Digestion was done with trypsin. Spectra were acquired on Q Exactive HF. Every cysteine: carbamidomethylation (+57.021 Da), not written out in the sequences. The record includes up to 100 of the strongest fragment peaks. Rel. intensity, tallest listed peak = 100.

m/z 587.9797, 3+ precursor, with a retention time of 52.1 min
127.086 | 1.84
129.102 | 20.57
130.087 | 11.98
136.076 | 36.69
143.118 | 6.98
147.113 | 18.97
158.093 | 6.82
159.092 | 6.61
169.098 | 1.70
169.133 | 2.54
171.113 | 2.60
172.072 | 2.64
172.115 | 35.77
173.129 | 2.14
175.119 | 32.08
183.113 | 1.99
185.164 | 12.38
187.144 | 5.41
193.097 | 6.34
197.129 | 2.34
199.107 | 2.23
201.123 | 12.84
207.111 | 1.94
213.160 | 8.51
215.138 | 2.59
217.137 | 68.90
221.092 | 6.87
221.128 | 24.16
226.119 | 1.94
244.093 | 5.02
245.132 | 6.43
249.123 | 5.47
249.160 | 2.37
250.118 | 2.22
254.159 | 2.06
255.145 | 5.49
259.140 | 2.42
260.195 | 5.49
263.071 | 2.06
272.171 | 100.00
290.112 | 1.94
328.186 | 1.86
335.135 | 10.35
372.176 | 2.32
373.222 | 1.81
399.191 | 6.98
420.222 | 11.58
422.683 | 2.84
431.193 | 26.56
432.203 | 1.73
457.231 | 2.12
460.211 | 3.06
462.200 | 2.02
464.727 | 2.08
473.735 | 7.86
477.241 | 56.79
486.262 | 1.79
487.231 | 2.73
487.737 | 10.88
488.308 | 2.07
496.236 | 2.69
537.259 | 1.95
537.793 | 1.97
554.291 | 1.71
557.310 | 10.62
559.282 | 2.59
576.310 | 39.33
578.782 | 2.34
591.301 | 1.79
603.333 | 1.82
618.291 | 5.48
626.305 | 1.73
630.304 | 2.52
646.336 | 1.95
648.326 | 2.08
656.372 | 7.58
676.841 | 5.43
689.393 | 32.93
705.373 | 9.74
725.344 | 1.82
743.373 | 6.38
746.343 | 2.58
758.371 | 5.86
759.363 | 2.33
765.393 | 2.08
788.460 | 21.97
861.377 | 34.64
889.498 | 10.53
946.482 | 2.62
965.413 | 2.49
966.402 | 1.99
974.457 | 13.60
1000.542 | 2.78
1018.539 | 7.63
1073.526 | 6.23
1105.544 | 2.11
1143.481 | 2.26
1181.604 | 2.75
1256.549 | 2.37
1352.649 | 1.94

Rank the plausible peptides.
M(ox)DKAGVQDIVLVGGSTR
Match confidence: 99%

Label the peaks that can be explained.
y5 at 477.241, y6 at 576.310, b8 at 861.377, y7 at 689.393, y1 at 175.119, b8++ at 431.193, y8 at 788.460, b9 at 974.457, y4 at 420.222, b9++ at 487.737, y1-NH3 at 158.093, b10 at 1073.526, b6 at 618.291, y5-NH3 at 460.211, b8-NH3++ at 422.683, y6-NH3 at 559.282, b7 at 746.343, y2-NH3 at 259.140, b2 at 263.071, b4 at 462.200, b10++ at 537.259, internal DIV at 328.186, b6-CH4SO at 554.291
Probably mixed in: MIYGNYETGKDDLIK/3 at m/z 587.29, with y1 at 147.113, b2 at 245.132, y2 at 260.195, y4 at 488.308, y5 at 603.333, y8 at 889.498, y9 at 1018.539, y10 at 1181.604